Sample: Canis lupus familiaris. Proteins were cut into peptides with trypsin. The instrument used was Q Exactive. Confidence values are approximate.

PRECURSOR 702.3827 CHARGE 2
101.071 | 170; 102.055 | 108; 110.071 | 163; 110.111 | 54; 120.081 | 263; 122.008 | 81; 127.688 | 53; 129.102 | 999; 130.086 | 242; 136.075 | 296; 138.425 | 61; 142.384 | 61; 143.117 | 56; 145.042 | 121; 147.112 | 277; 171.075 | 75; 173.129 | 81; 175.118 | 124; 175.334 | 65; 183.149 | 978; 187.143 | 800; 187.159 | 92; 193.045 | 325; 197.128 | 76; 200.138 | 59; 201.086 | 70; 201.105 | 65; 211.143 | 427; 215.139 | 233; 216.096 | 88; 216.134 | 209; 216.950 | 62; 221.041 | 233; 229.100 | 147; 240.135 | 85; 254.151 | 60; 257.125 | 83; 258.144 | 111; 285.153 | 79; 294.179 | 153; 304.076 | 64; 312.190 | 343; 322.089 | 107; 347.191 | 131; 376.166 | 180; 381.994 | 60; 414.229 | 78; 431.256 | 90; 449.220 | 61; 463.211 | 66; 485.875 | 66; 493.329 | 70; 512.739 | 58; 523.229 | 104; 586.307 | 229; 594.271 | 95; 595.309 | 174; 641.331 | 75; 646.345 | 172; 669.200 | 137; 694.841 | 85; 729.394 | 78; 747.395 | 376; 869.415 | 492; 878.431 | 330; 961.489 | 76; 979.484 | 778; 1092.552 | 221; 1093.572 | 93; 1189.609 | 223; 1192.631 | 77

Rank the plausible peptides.
TLPLTMTSQQGVK 0.99

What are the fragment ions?
m/z 101.071: Q immonium
m/z 129.102: y1-H2O
m/z 130.086: y1-NH3
m/z 147.112: y1
m/z 187.143: a2
m/z 197.128: b2-H2O
m/z 215.139: b2
m/z 285.153: int. QGV
m/z 294.179: b3-H2O
m/z 312.190: b3
m/z 414.229: y4-NH3
m/z 431.256: y4
m/z 586.307: y11-H2O++
m/z 595.309: y11++
m/z 646.345: y6
m/z 729.394: y7-H2O
m/z 747.395: y7
m/z 878.431: y8
m/z 961.489: y9-H2O
m/z 979.484: y9
m/z 1092.552: y10
m/z 1189.609: y11

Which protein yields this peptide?
Latent-transforming growth factor beta-binding protein 1 (LTBP1, A0A8P0SBA8), residues 452 to 464; number of other genes with the same peptide: 18.